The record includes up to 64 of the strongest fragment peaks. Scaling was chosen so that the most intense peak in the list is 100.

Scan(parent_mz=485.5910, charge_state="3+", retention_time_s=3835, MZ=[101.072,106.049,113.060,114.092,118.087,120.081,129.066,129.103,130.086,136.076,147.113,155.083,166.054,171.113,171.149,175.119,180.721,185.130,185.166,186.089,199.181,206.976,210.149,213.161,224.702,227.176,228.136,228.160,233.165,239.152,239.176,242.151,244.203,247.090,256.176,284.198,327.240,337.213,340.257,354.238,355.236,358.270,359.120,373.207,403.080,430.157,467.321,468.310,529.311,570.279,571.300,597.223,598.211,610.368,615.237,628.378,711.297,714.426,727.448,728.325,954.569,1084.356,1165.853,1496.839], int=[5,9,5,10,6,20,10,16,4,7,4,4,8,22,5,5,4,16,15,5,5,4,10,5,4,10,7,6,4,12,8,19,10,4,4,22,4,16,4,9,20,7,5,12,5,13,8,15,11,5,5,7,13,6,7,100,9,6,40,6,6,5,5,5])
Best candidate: AGDDAANLVVRPGTV
Match confidence: 0.99
PTMs: none
Elemental formula: C61H103N19O22
Calculated monoisotopic mass: 1453.7525 Da
Error: -0.9 ppm
Share of listed intensity explained: 38%
Bonds covered: 10 of 14
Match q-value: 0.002
Protein match: Molybdopterin biosynthesis protein CNX1 (Mp_6g16140, A0AAF6BSL3)
Residues: 90-104
Species: Marchantia polymorpha
Measured neutral mass: 1453.751 Da
Termini: one end was not made by the enzyme
Residues the ladder does not order: A1-G2, P12-T14
Marked peaks: 101.072 -> a2, 118.087 -> y1, 129.066 -> b2, 359.120 -> b4, 373.207 -> y4, 430.157 -> b5, 529.311 -> y5, 597.223 -> b7-H2O, 598.211 -> b7-NH3, 610.368 -> y6-H2O, 615.237 -> b7, 628.378 -> y6, 711.297 -> b8-NH3, 727.448 -> y7, 728.325 -> b8, 954.569 -> y9

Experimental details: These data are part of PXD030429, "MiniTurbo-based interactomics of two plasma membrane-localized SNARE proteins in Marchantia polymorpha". The analysed material came from Marchantia polymorpha. Streptavidin or Myc-Trap pulldown, on-bead trypsin digestion, stage-tip desalting; nanoLC C18 (EASY-nLC) coupled to Q Exactive (Plus), DDA Top10/Top15 HCD. The peptides result from digestion with trypsin. Measured on Q Exactive (HCD).